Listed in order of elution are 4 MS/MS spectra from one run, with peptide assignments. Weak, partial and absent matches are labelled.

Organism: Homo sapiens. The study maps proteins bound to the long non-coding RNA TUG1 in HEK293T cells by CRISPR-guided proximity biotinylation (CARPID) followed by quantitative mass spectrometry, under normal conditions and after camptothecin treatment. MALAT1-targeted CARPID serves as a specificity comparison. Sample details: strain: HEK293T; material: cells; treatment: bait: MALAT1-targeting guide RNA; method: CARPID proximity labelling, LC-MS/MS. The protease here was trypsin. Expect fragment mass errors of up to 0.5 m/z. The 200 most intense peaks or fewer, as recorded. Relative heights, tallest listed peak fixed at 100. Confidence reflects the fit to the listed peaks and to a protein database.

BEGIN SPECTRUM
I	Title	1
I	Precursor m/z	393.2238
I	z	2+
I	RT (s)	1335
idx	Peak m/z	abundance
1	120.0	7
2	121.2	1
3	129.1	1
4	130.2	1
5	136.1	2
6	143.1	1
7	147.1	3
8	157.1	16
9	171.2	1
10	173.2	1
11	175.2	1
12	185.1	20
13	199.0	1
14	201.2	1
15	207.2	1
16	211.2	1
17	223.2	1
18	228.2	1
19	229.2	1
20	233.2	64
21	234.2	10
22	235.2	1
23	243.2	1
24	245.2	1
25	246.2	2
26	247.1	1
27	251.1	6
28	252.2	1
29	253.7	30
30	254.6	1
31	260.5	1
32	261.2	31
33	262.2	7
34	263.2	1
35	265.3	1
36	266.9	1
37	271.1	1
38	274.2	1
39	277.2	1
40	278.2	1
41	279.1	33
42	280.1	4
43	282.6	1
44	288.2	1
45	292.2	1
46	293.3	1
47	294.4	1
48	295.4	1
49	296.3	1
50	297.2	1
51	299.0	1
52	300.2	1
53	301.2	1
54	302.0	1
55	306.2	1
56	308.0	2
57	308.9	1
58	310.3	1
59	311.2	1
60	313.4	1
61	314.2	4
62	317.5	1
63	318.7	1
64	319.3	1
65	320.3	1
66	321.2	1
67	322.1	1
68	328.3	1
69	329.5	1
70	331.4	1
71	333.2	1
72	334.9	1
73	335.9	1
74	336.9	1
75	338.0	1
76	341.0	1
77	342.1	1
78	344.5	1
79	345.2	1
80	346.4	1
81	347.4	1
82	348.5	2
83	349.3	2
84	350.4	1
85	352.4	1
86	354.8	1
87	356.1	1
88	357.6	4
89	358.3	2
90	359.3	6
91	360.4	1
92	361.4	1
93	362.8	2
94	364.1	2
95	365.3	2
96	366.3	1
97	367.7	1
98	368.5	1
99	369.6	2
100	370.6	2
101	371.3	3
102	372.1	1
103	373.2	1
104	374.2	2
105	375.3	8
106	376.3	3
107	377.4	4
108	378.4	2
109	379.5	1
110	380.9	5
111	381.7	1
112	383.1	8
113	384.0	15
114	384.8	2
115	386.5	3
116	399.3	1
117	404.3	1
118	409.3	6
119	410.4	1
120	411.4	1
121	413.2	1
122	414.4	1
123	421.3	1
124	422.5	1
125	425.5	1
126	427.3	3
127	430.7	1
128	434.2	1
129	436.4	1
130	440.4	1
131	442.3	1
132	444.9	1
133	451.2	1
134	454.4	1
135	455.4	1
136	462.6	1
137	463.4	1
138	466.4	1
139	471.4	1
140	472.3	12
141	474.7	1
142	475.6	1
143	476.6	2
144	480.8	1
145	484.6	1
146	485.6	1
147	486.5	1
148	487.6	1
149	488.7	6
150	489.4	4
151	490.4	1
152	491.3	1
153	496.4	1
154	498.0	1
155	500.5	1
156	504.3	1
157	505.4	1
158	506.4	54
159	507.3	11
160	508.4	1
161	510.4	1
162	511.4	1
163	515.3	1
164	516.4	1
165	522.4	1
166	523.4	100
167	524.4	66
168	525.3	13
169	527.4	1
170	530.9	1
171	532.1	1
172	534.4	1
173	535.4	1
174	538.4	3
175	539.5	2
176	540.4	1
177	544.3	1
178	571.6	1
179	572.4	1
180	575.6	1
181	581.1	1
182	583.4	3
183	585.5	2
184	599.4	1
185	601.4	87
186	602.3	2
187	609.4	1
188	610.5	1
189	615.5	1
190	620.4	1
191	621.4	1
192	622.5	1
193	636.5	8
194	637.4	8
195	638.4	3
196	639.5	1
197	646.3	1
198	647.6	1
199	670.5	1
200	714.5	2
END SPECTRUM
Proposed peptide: ALELPDK 0.99
Fragment annotation: 147.1 is y1 +K, 262.2 is y2 +D, 359.3 is y3 +P, 472.3 is y4 +L, 601.4 is y5 +E, 185.1 is b2 +AL, 314.2 is b3 +E, 427.3 is b4 +L, 583.4 is y5-H2O, 409.3 is b4-H2O, 506.4 is b5-H2O, 157.1 is a2, 360.4 is y3 13C, 410.4 is b4-H2O 13C, 507.3 is b5-H2O 13C, 602.3 is y5 13C

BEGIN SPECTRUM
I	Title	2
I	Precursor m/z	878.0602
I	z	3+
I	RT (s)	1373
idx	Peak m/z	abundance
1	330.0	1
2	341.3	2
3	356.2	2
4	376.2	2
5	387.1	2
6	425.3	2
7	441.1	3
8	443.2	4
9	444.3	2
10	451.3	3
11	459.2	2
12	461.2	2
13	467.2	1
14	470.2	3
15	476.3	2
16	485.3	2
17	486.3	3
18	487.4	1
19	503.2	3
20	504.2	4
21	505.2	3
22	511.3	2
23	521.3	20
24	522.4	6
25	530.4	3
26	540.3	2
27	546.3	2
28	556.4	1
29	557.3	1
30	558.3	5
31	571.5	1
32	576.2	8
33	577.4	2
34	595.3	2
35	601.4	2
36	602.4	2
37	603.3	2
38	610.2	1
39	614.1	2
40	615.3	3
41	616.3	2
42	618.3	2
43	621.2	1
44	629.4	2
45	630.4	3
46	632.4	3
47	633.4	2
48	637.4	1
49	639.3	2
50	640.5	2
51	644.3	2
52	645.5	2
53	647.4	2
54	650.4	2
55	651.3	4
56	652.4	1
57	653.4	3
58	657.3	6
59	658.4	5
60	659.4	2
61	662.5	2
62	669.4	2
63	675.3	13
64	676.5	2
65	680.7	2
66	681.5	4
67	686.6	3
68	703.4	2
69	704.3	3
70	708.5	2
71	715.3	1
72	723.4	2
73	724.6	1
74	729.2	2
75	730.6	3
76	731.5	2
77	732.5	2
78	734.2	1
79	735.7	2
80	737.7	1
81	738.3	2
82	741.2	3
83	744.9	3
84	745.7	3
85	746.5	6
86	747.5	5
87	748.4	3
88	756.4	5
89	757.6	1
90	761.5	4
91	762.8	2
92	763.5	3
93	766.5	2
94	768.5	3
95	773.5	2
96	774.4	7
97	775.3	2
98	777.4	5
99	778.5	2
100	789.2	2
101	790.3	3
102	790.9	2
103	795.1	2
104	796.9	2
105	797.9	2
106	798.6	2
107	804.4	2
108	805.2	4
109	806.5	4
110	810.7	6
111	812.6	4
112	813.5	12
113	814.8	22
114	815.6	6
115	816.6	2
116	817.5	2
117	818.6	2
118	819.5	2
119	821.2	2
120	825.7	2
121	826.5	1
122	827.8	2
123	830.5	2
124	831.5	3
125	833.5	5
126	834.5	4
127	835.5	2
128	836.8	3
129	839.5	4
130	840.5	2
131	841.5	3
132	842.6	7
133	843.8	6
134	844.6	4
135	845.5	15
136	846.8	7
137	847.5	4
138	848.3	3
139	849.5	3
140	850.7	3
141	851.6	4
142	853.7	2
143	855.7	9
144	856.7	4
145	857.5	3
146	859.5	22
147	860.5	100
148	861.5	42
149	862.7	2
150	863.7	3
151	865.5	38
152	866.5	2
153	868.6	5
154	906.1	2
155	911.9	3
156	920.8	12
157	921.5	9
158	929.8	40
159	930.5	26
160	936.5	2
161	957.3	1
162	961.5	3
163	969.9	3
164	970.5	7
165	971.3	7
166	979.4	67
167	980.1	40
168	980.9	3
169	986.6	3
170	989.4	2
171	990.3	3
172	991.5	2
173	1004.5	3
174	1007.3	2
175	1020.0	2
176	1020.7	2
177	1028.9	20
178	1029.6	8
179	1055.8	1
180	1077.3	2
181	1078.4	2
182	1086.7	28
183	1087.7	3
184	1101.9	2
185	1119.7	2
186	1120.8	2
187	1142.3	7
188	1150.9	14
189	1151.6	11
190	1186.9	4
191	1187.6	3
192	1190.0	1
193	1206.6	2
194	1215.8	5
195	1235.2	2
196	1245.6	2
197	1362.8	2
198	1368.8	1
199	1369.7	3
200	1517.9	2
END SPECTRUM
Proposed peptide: DSEEDVVETPAVSHDEHTHQ(+0.98)EIK 0.85
Fragment annotation: 814.8 is y14++, 865.5 is y15++ +T, 929.8 is y16++ +E, 979.4 is y17++ +V, 1028.9 is y18++ +V, 1086.7 is y19++ +D, 1150.9 is y20++ +E, 461.2 is b4, 576.2 is b5 +D, 675.3 is b6 +V, 774.4 is b7 +V, 920.8 is y16-H2O++, 577.4 is b5 13C, 676.5 is b6 13C, 775.3 is b7 13C

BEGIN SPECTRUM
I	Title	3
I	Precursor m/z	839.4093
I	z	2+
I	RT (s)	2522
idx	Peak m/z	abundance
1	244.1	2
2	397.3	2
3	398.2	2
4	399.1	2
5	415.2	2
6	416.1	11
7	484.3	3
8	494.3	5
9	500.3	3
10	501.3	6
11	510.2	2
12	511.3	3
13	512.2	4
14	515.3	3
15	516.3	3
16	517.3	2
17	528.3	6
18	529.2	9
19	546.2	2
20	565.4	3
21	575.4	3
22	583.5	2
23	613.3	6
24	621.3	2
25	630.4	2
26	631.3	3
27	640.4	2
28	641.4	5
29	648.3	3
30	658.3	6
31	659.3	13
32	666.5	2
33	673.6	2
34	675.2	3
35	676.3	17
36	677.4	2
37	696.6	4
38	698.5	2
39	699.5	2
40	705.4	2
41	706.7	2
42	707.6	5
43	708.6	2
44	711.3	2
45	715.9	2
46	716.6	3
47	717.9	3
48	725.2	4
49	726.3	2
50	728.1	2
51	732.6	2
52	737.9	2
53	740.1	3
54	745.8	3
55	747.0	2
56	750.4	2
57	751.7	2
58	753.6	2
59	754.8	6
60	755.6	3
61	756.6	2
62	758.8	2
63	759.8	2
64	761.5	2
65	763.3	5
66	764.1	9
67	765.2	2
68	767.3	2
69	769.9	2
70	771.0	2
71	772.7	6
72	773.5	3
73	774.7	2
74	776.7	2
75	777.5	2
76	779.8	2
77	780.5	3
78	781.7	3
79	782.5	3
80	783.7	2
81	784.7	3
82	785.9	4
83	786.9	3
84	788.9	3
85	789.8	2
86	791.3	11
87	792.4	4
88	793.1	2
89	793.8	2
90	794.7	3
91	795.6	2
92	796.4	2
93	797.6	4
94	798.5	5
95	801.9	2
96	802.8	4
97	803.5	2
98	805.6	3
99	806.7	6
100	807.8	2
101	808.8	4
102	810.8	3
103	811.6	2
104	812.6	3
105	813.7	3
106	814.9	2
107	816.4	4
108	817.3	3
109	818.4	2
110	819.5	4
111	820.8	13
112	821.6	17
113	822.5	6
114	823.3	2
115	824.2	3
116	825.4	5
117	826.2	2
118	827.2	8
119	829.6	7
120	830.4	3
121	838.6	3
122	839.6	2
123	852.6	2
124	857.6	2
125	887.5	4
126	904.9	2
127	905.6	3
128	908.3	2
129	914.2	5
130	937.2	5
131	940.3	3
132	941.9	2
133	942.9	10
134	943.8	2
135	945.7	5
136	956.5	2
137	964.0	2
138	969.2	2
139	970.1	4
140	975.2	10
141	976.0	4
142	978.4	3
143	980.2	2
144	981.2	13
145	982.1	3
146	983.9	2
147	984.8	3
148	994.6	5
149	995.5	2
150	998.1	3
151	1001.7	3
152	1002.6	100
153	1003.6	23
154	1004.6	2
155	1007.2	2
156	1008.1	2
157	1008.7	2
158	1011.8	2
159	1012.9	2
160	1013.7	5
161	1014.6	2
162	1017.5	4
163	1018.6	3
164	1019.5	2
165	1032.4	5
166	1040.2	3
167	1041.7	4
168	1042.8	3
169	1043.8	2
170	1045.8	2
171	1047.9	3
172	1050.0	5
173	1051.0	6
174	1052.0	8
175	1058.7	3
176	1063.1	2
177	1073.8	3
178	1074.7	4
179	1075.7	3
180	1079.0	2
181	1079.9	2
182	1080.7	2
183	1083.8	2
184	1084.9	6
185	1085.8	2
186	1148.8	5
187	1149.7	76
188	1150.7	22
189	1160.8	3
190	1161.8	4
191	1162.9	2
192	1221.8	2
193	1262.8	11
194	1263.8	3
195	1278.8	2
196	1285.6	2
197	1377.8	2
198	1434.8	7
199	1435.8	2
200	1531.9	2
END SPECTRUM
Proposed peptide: NEGN(+0.98)IFPNPEATFVK 0.90
Fragment annotation: 494.3 is y4, 565.4 is y5 +A, 791.3 is y7 +PE, 905.6 is y8 +N, 1002.6 is y9 +P, 1149.7 is y10 +F, 1262.8 is y11 +I, 1377.8 is y12 +N(+0.98), 1434.8 is y13 +G, 416.1 is b4, 529.2 is b5 +I, 676.3 is b6 +F, 1531.9 is b14, 399.1 is b4-NH3, 511.3 is b5-H2O, 512.2 is b5-NH3, 658.3 is b6-H2O, 659.3 is b6-NH3, 501.3 is a5, 648.3 is a6, 792.4 is y7 13C, 1003.6 is y9 13C, 1150.7 is y10 13C, 1263.8 is y11 13C, 1435.8 is y13 13C

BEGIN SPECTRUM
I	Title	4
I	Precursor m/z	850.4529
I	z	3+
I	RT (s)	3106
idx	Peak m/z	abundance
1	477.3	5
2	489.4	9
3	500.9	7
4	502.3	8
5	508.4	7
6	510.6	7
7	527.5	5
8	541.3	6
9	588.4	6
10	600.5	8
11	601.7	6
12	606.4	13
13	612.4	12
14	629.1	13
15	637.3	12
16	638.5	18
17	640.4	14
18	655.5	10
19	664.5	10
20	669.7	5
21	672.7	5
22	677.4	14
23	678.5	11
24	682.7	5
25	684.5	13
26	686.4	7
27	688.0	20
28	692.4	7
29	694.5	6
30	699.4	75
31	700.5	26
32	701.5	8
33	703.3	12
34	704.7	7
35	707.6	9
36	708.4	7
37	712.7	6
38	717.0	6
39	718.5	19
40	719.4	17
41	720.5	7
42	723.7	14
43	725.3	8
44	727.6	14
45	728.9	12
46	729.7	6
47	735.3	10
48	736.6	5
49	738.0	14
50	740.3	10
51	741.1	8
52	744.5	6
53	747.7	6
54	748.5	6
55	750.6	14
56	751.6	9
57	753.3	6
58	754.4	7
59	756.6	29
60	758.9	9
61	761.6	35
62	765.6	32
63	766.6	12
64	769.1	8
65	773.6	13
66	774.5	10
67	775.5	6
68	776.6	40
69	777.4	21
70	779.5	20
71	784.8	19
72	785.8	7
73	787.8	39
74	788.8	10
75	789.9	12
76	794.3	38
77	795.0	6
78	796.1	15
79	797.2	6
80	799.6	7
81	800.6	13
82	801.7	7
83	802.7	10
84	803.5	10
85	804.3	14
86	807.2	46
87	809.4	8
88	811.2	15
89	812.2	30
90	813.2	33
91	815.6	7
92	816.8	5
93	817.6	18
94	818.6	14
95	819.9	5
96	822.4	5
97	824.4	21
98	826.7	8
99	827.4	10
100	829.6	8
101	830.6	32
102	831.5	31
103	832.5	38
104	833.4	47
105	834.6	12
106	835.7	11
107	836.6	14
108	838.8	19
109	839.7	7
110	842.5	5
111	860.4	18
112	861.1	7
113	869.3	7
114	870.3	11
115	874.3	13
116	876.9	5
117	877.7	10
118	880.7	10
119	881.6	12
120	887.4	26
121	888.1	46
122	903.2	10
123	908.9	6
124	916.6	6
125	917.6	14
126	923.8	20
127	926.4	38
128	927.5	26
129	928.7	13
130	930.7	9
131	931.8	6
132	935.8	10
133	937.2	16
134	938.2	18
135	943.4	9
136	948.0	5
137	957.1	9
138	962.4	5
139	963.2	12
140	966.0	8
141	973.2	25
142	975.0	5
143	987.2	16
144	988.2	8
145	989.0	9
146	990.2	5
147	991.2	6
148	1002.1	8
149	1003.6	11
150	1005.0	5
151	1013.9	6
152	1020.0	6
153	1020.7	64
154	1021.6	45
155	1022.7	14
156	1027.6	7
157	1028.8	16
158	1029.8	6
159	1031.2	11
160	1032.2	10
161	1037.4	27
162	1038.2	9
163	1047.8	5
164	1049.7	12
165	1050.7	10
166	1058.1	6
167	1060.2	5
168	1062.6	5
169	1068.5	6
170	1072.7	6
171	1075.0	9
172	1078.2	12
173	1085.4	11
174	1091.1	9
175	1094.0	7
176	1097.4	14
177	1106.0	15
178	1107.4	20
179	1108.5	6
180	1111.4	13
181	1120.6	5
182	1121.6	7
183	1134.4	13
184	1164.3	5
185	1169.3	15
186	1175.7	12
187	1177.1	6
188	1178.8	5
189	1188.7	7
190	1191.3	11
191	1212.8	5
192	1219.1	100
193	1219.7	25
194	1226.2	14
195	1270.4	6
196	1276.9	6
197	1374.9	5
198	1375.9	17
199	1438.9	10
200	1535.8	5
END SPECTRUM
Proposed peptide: VPPTGPGM(+15.99)APVPTGVFTDIPISNIR 0.80; alternatively VPPTGP(+15.99)GMAPVPTGVFTDIPISNIR 0.10
Positional isomers that this scan does not fully resolve.
Fragment annotation (first sequence): 489.4 is y4, 699.4 is y6 +PI, 1175.7 is y10, 765.6 is y14++, 1049.7 is y20++, 1078.2 is y21++ +G, 606.4 is b7, 753.3 is b8 +M(+15.99), 824.4 is b9 +A, 1020.7 is b11 +PV, 638.5 is b14++ +PTG, 1374.9 is b15 +V, 688.0 is b15++, 761.6 is b16++ +F, 812.2 is b17++ +T, 926.4 is b19++ +DI, 1031.2 is b21++ +PI, 700.5 is y6 13C, 1021.6 is b11 13C